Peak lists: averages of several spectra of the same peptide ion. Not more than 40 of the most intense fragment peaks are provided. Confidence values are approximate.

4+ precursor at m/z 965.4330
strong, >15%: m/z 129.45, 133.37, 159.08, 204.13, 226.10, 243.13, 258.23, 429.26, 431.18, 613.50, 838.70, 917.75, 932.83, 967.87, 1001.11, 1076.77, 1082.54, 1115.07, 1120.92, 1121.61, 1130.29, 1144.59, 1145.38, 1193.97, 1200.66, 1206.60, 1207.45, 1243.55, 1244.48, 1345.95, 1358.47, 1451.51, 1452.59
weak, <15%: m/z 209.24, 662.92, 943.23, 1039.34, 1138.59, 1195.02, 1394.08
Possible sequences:
- NQWADEDVDADDVKDSWEEEEEEEKPKPAAVQK (fairly high, 90%)
Modified residues: none
Calculated monoisotopic mass: 3857.7028 Da
Bonds covered: 13 of 32
Order not fixed by the main ion series: N1-Q2, K14-K25, P26-K27, P28-K33
Peak labels: 613.50 y6, 838.70 y8, 1193.97 y20^2, 1243.55 y21^2, 1358.47 y23^2, 1394.08 y24^2, 1451.51 y25^2, 967.87 y25^3, 1001.11 y26^3, 1039.34 y27^3, 1082.54 y28^3, 1120.92 y29^3, 1206.60 y31^3, 243.13 b2, 429.26 b3, 1144.59 b10, 258.23 y2-NH3, 226.10 b2-NH3, 159.08 immonium W

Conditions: The sample originates from Zea mays. Method used for fragmentation: HCD. The fragment scans are low resolution (about ±0.5 m/z).